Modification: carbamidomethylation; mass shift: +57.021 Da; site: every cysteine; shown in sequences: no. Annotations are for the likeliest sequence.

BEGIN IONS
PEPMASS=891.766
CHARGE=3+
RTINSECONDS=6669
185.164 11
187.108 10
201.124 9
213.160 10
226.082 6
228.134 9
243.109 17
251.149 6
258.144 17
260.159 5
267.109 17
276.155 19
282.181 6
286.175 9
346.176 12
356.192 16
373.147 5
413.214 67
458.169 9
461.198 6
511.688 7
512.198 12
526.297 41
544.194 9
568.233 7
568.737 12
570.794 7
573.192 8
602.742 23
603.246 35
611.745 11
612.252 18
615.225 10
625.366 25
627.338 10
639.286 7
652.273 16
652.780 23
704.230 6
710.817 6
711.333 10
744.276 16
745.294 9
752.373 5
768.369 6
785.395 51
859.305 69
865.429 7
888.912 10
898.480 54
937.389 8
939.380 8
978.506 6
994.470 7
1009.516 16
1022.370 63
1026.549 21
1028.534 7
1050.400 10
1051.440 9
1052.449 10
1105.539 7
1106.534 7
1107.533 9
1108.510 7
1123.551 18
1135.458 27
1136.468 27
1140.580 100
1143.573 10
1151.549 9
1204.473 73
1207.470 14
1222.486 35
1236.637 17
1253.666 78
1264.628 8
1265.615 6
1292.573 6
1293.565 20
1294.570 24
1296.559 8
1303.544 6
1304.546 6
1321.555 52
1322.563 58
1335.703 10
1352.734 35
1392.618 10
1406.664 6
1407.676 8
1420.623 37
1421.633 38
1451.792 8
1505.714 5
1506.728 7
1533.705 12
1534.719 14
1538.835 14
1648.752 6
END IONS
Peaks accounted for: none
Putative peptide: unassigned

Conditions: Sample source (organism): Homo sapiens. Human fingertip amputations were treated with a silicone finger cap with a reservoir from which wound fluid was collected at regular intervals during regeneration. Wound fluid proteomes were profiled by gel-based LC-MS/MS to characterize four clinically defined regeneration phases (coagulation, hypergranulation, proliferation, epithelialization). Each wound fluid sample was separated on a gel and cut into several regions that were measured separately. Sample conditions: material: wound fluid; clinical group: fingertip amputation wound; treatment: silicone finger cap. The digestion used trypsin. Which instrument? Q Exactive HF.